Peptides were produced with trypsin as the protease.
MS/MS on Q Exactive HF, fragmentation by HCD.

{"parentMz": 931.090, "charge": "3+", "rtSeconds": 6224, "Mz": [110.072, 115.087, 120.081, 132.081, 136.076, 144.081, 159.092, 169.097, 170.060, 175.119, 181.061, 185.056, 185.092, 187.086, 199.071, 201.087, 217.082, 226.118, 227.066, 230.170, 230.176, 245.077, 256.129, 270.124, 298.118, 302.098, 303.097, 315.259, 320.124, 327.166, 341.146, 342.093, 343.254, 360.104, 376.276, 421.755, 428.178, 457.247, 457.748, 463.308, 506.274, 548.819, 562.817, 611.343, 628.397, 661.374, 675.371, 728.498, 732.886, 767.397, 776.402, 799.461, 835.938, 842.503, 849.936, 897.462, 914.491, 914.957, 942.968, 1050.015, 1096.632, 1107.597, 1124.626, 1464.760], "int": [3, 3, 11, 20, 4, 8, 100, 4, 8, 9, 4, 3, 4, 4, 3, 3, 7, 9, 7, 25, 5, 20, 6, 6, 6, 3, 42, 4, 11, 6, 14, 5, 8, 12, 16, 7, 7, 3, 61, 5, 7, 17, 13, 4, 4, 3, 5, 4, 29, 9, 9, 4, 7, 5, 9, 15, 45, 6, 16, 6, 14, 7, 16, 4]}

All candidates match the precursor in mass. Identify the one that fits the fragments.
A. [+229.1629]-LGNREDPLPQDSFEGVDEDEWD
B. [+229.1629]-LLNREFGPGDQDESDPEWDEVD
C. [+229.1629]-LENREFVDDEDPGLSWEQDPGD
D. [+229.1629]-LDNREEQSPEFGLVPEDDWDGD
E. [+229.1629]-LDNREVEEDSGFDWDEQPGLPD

A.

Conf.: firm, 99%
Explained peaks: 120.081 -> Imm-F | 159.092 -> Imm-W | 217.082 -> internal ED-CO | 226.118 -> internal PQ | 227.066 -> internal ED-H2O | 230.170 -> tag ion | 245.077 -> internal ED | 315.259 -> a(1)+ | 320.124 -> y(2)+ | 341.146 -> internal PQD | 342.093 -> internal DED-H2O | 343.254 -> b(1)+ | 360.104 -> internal DED | 428.178 -> internal PQDS | 457.748 -> b(6)++ | 506.274 -> b(7)++ | 562.817 -> b(8)++ | 611.343 -> b(9)++ | 675.371 -> b(10)++ | 732.886 -> b(11)++ | 767.397 -> b(12)-H2O++ | 776.402 -> b(12)++ | 799.461 -> b(5)+ | 849.936 -> b(13)++ | 897.462 -> b(6)-NH3+ | 914.491 -> b(6)+ | 942.968 -> b(15)++ | 1050.015 -> b(17)++ | 1096.632 -> a(8)+ | 1107.597 -> b(8)-NH3+ | 1124.626 -> b(8)+ | 1464.760 -> b(11)+